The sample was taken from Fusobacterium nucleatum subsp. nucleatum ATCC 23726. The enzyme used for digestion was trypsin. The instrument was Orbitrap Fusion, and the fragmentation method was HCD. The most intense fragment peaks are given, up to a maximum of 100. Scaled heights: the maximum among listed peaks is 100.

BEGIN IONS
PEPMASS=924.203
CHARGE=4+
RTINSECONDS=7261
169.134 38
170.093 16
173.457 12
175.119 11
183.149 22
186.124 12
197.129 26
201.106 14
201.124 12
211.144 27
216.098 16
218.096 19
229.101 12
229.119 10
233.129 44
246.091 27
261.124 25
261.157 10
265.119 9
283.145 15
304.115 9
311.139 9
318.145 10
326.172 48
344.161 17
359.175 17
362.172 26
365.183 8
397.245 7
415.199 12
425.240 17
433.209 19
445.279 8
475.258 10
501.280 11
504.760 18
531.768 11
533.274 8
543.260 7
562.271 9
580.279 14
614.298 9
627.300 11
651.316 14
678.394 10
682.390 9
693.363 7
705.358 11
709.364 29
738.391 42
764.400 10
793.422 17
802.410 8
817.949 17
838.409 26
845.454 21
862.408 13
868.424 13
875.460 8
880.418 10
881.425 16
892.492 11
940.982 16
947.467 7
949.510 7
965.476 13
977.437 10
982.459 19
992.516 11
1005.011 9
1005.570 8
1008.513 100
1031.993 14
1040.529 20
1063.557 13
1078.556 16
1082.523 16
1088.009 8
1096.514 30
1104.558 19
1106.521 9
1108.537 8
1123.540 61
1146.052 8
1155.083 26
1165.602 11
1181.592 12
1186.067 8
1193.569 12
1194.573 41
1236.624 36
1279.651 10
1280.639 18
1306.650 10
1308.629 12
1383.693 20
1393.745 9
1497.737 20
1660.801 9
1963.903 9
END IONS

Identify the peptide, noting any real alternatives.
{"IPYTAFAGKEPMPVEVSDTYNFLDGLEQRYDK": "99%"}

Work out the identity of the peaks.
- y8, 1008.513
- y9, 1123.540
- int. PVE, 326.172
- y20^2, 1194.573
- y10, 1236.624
- y18^2, 1096.514
- y5, 709.364
- b2, 211.144
- y6, 838.409
- int. PYT, 362.172
- a2, 183.149
- y11, 1383.693
- y12, 1497.737
- int. PYTA, 433.209
- y16^2, 982.459
- y8^2, 504.760
- int. PVEV, 425.240
- int. PYT-18, 344.161
- y14^2, 881.425
- b10, 1078.556
- int. PYTAFA, 651.316
- y17^2, 1031.993
- int. PYTAF, 580.279
- y22^2, 1308.629
- int. PVEVSD, 627.300
- b4, 475.258
- b12, 1306.650
- b7, 764.400
- y9^2, 562.271
- int. SDT, 304.115
- y16, 1963.903
- y13, 1660.801
- y9-17, 1106.521
- y18-17^2, 1088.009
- y20-17^2, 1186.067
- y19^2, 1146.052
- b9, 949.510
- b6, 693.363

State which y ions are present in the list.
y5, y6, y8, y9, y10, y11, y12, y13, y14, y16, y17, y18, y19, y20 and y22.

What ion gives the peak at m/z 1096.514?
The ion y18^2 accounts for m/z 1096.514: the last 18 residues (EVSDTYNFLDGLEQRYDK), charge 2+.